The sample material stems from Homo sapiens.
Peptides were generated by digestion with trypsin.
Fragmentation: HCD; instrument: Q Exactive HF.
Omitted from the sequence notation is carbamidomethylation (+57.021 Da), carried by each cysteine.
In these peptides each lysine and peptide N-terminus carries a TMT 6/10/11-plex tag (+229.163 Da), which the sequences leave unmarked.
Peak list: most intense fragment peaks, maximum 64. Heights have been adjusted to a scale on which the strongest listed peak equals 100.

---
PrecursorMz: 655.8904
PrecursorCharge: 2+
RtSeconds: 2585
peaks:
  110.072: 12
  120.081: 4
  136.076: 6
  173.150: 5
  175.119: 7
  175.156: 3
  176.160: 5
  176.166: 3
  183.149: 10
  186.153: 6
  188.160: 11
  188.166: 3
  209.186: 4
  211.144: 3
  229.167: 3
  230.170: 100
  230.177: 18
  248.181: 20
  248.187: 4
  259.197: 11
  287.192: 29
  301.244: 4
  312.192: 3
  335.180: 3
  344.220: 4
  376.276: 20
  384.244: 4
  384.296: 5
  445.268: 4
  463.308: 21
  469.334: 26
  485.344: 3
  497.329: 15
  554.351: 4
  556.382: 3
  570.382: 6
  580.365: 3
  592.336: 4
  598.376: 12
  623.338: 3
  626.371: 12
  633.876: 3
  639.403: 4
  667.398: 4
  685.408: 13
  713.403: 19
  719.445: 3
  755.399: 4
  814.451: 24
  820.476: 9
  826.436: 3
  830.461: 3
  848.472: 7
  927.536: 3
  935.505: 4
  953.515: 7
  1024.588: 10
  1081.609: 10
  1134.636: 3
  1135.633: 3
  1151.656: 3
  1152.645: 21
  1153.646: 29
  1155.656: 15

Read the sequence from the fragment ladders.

A precursor at m/z 655.8904 with charge 2+ means a neutral mass of 1309.766 Da.

y series, C-terminal end first, starting from the mass of water plus a proton (19.018):
y1 376.276: +357.258 = K(+229.16)
y2 463.308: +87.032 = S
y3 626.371: +163.063 = Y
y4 713.403: +87.032 = S
y5 814.451: +101.048 = T
y6 927.536: +113.085 = L/I
y7 1024.588: +97.052 = P
How far from the last y ion to MH+? 286.19 = G with the terminal +229.16

Reading from the N-terminal end, the b series starts at a proton (1.007):
b1 287.192: +286.185 = G with the terminal +229.16
b2 384.244: +97.052 = P
b3 497.329: +113.085 = L/I
b4 598.376: +101.047 = T
b5 685.408: +87.032 = S
b6 848.472: +163.064 = Y
b7 935.505: +87.033 = S
Interval from the last b ion to the full peptide (MH+ less H2O): 357.26 = K(+229.16)

This spectrum was matched to GPITSYSK, which has a computed mass of 1309.765 Da. Telling L from I takes more than these masses.

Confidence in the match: secure
Interpreted peaks: 136.076 -> imm Y; 230.170 -> tag ion; 259.197 -> a1; 287.192 -> b1; 312.192 -> int PIT; 376.276 -> y1; 384.244 -> b2; 463.308 -> y2; 469.334 -> a3; 497.329 -> b3; 570.382 -> a4; 580.365 -> b4-H2O; 598.376 -> b4; 626.371 -> y3; 667.398 -> b5-H2O; 685.408 -> b5; 713.403 -> y4; 814.451 -> y5; 820.476 -> a6; 830.461 -> b6-H2O; 848.472 -> b6; 927.536 -> y6; 935.505 -> b7; 1024.588 -> y7